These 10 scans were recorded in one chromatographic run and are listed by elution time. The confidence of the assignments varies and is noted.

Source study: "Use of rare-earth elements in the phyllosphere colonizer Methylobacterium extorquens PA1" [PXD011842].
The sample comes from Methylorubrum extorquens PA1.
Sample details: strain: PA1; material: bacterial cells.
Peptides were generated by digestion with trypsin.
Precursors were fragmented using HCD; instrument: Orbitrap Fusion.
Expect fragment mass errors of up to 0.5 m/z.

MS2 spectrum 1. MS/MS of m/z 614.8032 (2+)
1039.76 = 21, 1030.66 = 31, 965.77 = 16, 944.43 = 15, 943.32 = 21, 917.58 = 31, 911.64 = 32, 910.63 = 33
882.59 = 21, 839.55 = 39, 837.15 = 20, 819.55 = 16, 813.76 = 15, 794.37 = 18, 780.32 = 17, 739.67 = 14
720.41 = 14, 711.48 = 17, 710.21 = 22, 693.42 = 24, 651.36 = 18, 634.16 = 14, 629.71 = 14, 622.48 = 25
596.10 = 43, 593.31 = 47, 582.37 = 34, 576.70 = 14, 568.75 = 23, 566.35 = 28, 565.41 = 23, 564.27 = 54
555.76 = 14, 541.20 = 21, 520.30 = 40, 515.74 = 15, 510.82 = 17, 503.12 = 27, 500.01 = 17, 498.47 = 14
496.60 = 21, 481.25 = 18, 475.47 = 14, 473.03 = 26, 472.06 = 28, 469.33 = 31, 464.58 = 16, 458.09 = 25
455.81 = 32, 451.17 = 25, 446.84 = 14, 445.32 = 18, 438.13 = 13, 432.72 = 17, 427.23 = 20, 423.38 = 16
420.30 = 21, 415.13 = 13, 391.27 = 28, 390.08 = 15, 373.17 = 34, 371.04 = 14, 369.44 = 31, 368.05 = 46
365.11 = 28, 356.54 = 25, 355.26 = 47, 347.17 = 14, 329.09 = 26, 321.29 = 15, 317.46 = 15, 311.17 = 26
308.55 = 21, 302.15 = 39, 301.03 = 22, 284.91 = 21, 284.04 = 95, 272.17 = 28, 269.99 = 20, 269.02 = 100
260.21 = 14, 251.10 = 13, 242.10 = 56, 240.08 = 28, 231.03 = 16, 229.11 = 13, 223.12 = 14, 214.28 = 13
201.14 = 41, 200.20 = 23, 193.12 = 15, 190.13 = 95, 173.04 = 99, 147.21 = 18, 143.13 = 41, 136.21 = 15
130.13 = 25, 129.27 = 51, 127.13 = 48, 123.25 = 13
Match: unassigned

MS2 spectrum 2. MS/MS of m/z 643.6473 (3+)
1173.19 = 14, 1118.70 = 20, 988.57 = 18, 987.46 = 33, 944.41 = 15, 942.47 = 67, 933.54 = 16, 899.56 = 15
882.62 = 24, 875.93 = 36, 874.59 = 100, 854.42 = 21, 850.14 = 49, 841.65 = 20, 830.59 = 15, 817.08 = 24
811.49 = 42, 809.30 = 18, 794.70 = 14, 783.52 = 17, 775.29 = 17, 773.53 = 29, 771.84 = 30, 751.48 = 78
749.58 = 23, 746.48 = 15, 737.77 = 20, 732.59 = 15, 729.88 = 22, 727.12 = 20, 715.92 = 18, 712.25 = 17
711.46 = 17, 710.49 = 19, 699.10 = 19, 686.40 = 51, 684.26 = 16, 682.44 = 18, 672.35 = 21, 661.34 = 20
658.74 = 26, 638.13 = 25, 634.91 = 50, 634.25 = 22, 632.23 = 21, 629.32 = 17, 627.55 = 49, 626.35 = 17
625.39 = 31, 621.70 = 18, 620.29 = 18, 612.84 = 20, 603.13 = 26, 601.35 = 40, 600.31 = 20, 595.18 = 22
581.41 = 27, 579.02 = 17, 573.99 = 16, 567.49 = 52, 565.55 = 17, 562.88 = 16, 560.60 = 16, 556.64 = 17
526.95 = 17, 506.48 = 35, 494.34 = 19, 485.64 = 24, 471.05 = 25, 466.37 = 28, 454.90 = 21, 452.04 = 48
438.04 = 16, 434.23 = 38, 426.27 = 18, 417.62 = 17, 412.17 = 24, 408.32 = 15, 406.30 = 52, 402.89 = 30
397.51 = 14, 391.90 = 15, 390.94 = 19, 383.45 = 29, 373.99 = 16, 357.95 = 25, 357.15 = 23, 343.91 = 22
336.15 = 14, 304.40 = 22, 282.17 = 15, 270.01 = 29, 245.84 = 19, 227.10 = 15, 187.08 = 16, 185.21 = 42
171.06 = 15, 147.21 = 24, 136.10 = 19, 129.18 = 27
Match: ARDWPNAMITTATHDTK
Match probability: 0.95
Other candidates: n/a
Ion assignments: 129.18 y1-H2O; 147.21 y1; 406.30 b7 2+; 438.04 y8 2+; 494.34 y9 2+; 579.02 b10 2+; 601.35 y5; 629.32 b11 2+; 672.35 y6; 773.53 y7; 811.49 b7; 841.65 b15 2+; 874.59 y8; 942.47 b8; 987.46 y9; 988.57 y9 13C; 1118.70 y10

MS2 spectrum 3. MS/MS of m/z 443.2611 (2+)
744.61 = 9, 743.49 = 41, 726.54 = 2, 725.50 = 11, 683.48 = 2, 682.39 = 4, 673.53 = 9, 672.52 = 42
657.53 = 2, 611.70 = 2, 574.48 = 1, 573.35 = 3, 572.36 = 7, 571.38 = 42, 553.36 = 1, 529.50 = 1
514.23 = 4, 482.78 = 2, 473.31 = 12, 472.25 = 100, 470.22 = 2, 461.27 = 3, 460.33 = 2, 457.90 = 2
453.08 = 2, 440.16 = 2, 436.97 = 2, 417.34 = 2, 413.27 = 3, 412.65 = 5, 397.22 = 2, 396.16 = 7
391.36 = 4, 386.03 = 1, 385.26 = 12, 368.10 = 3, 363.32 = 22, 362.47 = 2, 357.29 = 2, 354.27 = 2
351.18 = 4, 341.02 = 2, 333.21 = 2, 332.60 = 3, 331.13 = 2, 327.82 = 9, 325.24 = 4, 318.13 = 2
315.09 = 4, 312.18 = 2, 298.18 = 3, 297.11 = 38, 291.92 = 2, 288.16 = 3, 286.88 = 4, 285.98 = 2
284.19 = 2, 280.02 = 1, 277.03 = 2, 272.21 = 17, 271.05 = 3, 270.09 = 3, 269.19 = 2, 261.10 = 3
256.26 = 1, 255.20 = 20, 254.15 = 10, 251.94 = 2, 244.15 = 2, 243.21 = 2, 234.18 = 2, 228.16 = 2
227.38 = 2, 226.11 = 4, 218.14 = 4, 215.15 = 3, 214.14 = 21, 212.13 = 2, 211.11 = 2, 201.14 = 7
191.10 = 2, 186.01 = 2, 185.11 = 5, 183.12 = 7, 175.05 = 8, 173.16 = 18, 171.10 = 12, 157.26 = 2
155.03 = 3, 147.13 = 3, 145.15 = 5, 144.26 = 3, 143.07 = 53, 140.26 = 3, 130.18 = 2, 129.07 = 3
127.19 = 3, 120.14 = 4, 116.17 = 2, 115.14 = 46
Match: no confident match

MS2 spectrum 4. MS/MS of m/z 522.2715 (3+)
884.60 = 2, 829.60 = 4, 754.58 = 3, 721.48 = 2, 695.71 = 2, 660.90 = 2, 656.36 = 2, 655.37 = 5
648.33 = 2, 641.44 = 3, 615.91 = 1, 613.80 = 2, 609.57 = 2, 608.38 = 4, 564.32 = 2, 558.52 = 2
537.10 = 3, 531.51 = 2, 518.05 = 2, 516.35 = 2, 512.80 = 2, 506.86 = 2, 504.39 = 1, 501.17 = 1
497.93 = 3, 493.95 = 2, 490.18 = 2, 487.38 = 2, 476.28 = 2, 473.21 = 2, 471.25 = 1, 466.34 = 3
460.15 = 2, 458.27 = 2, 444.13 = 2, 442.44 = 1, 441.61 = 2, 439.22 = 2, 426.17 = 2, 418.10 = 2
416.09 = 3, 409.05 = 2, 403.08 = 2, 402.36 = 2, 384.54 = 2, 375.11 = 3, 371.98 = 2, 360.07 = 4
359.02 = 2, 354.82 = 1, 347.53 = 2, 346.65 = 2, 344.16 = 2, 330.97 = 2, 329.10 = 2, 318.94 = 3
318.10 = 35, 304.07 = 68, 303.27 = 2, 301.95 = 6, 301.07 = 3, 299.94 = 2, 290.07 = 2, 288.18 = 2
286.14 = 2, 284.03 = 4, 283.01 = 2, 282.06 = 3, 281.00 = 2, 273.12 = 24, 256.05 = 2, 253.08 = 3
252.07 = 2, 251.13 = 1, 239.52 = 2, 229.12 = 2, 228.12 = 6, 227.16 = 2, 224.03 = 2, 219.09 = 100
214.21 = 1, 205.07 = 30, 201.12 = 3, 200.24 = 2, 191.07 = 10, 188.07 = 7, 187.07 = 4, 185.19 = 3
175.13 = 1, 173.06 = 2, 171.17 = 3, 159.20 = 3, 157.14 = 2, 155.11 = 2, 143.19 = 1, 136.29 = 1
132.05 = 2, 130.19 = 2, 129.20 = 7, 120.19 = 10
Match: unidentified

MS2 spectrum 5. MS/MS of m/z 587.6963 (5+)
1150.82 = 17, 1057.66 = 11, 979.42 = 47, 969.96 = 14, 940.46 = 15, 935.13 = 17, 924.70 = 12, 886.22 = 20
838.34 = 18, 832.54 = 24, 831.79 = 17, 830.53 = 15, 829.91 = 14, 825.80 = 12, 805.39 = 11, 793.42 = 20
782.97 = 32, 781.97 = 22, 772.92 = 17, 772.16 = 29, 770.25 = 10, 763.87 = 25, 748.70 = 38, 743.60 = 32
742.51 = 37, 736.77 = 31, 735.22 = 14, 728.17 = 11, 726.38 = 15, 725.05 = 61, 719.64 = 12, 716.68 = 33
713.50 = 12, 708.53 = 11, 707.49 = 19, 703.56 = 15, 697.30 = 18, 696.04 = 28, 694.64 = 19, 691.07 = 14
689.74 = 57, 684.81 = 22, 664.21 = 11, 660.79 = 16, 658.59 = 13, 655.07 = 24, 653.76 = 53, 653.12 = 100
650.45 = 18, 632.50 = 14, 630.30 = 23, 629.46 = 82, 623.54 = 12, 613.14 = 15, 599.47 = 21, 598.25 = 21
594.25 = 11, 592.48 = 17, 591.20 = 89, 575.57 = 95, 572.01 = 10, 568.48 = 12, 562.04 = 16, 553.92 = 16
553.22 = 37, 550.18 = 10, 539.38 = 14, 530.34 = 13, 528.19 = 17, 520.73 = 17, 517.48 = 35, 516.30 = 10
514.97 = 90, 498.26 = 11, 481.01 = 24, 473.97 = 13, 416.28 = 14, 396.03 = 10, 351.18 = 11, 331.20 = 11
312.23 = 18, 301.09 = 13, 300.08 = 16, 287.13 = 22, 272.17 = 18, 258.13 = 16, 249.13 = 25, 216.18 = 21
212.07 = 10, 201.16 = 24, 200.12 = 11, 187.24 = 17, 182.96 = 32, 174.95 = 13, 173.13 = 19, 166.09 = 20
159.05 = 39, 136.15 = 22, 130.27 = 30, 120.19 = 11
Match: IYGTAWASQADLDAYLHRLEEAERR
Match probability: 0.90
Other candidates: n/a
Ion assignments: 136.15 imm. Y; 159.05 imm. W; 174.95 y1; 249.13 a2; 331.20 y2; 514.97 y12 3+; 591.20 y14 3+; 629.46 y15 3+; 653.12 y16 3+; 725.05 y18 3+; 748.70 y19 3+; 772.16 y12 2+; 886.22 y14 2+; 979.42 y16 2+

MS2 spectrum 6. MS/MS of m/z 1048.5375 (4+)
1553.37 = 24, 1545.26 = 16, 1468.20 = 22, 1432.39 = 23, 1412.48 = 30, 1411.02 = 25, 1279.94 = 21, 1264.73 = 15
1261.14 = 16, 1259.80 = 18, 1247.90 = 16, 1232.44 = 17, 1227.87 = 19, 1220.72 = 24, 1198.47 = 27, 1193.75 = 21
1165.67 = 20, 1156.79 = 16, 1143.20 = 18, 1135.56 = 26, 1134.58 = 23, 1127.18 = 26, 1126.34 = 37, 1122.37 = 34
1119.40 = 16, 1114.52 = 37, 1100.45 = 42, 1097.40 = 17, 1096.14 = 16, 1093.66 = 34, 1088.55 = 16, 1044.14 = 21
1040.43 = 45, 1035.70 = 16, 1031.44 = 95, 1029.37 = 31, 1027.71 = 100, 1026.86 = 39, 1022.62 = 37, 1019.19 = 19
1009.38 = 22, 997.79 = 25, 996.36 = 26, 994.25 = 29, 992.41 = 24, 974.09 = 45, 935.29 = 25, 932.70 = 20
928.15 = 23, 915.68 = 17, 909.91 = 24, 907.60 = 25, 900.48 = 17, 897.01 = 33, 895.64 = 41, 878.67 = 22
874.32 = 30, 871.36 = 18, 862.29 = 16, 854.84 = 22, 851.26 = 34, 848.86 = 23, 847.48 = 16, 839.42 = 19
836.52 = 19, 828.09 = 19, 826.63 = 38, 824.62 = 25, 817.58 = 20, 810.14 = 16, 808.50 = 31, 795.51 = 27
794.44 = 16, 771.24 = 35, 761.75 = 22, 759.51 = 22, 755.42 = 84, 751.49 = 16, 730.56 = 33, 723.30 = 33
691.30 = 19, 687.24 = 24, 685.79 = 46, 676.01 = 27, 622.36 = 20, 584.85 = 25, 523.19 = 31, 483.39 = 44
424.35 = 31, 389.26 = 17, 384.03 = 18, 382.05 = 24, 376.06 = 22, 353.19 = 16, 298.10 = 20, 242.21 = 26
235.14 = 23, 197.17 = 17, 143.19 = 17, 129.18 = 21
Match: no peptide assigned

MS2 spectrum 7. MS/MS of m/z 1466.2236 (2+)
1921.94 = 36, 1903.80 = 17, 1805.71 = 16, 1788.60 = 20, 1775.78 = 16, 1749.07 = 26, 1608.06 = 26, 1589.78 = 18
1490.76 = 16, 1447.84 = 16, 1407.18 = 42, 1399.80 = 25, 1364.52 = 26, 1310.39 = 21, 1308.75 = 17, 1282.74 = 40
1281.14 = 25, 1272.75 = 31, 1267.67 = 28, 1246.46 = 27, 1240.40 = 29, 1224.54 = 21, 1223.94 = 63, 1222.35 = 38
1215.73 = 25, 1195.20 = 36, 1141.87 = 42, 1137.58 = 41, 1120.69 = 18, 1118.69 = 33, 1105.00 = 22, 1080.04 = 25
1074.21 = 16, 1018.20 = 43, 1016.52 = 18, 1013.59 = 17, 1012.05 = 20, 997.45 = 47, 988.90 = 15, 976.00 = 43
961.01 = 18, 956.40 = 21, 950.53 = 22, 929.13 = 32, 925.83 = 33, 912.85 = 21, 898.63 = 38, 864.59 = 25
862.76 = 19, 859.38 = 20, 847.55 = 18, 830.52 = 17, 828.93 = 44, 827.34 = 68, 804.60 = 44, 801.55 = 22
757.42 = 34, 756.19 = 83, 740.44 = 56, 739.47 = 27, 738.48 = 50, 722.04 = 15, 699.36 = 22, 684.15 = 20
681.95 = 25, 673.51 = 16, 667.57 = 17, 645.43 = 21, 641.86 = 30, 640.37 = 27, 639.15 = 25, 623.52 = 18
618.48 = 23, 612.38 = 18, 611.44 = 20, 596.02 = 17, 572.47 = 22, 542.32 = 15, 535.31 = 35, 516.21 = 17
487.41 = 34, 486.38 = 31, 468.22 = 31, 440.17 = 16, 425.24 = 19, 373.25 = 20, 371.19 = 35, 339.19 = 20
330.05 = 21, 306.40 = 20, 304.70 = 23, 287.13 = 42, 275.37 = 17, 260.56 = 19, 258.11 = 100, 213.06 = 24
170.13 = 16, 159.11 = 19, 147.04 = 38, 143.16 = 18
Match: no reliable match

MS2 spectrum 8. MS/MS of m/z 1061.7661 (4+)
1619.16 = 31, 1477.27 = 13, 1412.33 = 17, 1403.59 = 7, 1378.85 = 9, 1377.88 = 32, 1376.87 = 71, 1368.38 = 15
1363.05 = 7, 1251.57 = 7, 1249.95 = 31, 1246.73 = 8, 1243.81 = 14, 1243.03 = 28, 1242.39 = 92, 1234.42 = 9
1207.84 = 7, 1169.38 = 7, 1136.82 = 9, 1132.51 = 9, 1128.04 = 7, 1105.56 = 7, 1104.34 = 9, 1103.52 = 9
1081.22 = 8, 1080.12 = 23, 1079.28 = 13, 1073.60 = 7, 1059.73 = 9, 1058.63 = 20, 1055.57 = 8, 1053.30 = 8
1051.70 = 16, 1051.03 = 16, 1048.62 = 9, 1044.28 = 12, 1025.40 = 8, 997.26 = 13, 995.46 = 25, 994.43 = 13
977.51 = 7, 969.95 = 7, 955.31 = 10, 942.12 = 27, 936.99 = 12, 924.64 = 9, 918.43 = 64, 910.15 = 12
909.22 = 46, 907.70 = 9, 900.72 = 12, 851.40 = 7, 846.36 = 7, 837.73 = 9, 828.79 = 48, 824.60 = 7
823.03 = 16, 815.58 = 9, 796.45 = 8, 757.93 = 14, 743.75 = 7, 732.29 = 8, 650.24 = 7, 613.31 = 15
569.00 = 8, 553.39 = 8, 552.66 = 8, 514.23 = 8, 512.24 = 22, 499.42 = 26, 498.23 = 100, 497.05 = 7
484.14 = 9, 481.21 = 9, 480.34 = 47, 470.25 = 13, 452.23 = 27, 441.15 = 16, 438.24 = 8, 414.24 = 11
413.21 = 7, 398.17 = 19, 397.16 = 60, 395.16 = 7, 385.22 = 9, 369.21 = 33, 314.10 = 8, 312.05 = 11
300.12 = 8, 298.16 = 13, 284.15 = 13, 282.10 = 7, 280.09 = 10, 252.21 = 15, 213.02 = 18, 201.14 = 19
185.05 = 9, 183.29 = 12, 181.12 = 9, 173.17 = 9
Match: none found

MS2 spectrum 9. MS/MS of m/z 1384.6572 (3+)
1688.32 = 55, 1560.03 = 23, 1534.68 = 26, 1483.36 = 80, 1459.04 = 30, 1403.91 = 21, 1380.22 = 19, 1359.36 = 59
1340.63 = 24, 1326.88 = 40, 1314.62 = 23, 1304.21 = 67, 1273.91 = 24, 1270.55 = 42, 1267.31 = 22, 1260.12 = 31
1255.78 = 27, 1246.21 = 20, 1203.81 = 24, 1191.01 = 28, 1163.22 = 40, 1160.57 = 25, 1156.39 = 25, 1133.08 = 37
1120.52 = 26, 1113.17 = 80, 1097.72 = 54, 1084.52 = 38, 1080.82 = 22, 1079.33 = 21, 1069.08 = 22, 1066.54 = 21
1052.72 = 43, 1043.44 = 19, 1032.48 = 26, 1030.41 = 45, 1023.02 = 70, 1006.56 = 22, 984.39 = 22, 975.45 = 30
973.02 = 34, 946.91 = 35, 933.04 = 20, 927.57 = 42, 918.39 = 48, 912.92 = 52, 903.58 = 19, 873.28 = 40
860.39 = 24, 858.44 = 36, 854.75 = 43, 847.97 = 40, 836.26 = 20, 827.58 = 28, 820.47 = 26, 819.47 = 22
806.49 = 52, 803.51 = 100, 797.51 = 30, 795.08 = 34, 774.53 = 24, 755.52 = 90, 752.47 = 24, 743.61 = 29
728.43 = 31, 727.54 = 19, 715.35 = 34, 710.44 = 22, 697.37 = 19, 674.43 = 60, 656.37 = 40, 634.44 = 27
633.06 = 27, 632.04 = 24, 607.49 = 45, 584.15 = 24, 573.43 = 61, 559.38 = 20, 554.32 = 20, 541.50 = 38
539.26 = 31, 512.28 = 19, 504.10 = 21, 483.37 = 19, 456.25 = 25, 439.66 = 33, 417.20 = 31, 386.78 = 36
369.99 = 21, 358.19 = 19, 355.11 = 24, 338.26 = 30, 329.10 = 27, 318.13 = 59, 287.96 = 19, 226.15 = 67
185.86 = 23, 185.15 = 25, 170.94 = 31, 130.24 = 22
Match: unassigned

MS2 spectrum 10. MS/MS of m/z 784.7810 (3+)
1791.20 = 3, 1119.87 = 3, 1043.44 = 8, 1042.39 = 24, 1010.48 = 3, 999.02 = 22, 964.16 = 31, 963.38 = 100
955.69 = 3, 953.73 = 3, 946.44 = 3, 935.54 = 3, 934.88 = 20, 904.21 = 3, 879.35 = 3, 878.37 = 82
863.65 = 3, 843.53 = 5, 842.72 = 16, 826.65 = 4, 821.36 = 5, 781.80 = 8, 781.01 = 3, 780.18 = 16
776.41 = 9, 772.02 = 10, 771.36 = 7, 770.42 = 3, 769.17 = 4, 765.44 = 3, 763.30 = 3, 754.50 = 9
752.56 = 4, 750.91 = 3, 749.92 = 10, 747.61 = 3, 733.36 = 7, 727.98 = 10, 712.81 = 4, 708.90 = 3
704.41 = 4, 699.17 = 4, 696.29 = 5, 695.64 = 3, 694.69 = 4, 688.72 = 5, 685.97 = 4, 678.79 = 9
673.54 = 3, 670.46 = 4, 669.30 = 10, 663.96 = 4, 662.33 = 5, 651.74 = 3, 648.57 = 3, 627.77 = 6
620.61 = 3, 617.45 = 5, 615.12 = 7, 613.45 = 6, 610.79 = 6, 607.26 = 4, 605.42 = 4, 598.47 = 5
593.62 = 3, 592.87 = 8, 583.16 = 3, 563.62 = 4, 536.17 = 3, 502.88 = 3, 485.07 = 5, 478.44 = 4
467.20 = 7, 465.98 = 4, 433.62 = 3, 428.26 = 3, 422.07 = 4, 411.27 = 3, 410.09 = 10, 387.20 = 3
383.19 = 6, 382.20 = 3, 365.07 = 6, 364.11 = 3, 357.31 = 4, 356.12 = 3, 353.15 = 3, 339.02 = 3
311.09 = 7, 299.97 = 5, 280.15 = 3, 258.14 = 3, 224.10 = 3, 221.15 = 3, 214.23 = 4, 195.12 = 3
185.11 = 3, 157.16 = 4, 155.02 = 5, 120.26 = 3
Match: no confident match